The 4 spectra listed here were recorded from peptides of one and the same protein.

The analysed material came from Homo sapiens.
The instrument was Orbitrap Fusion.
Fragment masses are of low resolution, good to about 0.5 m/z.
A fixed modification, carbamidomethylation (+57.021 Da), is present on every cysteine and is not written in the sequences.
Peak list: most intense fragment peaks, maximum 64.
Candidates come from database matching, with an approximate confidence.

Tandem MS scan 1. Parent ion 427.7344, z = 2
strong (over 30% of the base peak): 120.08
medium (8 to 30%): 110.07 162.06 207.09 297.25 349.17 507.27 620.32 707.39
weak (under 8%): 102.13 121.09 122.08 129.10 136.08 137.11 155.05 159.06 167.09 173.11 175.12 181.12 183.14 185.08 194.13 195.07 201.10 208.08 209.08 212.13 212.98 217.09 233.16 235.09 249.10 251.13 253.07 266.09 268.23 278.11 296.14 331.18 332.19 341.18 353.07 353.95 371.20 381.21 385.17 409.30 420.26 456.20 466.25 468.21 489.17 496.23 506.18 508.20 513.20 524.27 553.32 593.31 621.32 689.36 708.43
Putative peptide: FSISAHGK[Label:13C(6)15N(2)] (confidence 0.99)
Labelled peaks:
  155.05 y1
  212.13 y2
  349.17 y3
  420.26 y4
  507.27 y5
  620.32 y6
  707.39 y7
  235.09 b2
  506.18 b5
  194.13 y2-H2O
  195.07 y2-NH3
  332.19 y3-NH3
  689.36 y7-H2O
  217.09 b2-H2O
  207.09 a2
  110.07 imm. H
  508.20 y5 iso1
  621.32 y6 iso1
  708.43 y7 iso1

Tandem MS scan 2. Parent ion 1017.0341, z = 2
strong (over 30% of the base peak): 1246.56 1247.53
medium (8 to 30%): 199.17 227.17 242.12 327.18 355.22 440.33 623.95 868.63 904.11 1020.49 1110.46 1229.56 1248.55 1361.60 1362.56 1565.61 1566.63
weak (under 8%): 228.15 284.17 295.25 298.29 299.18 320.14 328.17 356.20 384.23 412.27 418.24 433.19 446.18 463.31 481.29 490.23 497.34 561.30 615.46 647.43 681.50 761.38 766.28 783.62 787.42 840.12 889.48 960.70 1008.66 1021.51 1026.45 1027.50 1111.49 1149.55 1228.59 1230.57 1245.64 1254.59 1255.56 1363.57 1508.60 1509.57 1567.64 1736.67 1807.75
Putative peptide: ILAGLGFDPEMQNR[Label:13C(6)15N(4)]PTQK[Label:13C(6)15N(2)] (confidence 0.99)
Labelled peaks:
  384.23 y3
  481.29 y4
  647.43 y5
  761.38 y6
  889.48 y7
  1020.49 y8
  1149.55 y9
  1246.56 y10
  623.95 y10 2+
  1361.60 y11
  681.50 y11 2+
  1508.60 y12
  1565.61 y13
  840.12 y14 2+
  868.63 y15 2+
  904.11 y16 2+
  960.70 y17 2+
  227.17 b2
  298.29 b3
  355.22 b4
  787.42 b8
  463.31 y4-H2O
  1228.59 y10-H2O
  1229.56 y10-NH3
  1254.59 b12-H2O
  1255.56 b12-NH3
  199.17 a2
  327.18 a4
  440.33 a5
  497.34 a6
  356.20 b4 iso1
  1021.51 y8 iso1
  1230.57 y10-NH3 iso1
  1247.53 y10 iso1
  1362.56 y11 iso1
  1509.57 y12 iso1
  1566.63 y13 iso1

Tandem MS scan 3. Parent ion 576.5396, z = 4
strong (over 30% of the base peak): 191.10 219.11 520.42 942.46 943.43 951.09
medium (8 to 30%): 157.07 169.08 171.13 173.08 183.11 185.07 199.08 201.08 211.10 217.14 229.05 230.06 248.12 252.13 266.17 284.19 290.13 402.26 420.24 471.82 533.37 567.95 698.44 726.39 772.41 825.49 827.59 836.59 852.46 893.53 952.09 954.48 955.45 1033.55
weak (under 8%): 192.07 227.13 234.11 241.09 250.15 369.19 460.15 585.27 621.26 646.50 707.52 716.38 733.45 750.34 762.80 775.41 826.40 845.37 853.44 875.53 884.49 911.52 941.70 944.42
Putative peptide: FAALDNEEEDK[Label:13C(6)15N(2)]EEEIIK[Label:13C(6)15N(2)]EK[Label:13C(6)15N(2)] (confidence 0.99)
Labelled peaks:
  284.19 y2
  420.24 y3
  533.37 y4
  646.50 y5
  775.41 y6
  1033.55 y8
  585.27 y9 2+
  707.52 y11 2+
  836.59 y13 2+
  893.53 y14 2+
  951.09 y15 2+
  219.11 b2
  290.13 b3
  567.95 b10 2+
  942.46 b16 2+
  266.17 y2-H2O
  402.26 y3-H2O
  698.44 y11-H2O 2+
  827.59 y13-H2O 2+
  884.49 y14-H2O 2+
  201.08 b2-H2O
  191.10 a2
  733.45 a7

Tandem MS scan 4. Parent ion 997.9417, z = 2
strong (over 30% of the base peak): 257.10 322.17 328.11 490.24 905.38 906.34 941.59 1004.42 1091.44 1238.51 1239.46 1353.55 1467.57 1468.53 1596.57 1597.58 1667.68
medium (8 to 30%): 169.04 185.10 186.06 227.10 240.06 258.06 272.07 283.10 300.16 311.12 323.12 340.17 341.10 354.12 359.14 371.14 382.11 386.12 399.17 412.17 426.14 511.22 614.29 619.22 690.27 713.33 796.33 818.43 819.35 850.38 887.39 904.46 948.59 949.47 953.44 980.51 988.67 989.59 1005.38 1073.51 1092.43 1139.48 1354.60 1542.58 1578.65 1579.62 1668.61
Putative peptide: AANAAENDFSVSQAEMSSR[Label:13C(6)15N(4)] (confidence 0.99)
Labelled peaks:
  185.10 y1
  272.07 y2
  359.14 y3
  490.24 y4
  619.22 y5
  690.27 y6
  818.43 y7
  905.38 y8
  1004.42 y9
  1091.44 y10
  1238.51 y11
  1353.55 y12
  1467.57 y13
  1596.57 y14
  1667.68 y15
  257.10 b3
  328.11 b4
  399.17 b5
  904.46 b9
  1578.65 y14-H2O
  1579.62 y14-NH3
  953.44 y18-H2O 2+
  240.06 b3-NH3
  311.12 b4-NH3
  382.11 b5-NH3
  511.22 b6-NH3
  300.16 a4
  371.14 a5
  614.29 a7
  887.39 y8-H2O or b9-NH3
  1073.51 y10-H2O or b11-NH3
  819.35 y7 iso1
  906.34 y8 iso1
  1005.38 y9 iso1
  1092.43 y10 iso1
  1239.46 y11 iso1
  1354.60 y12 iso1
  1468.53 y13 iso1
  1597.58 y14 iso1
  1668.61 y15 iso1

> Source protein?
ATP-binding cassette sub-family F member 1 (ABCF1, Q8NE71).

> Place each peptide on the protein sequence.
FAALDNEEEDKEEEIIKEK (193-211), AANAAENDFSVSQAEMSSR (276-294), FSISAHGK (309-316), ILAGLGFDPEMQNRPTQK (434-451).

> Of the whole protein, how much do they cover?
Out of 845 residues, 64; that is 8%.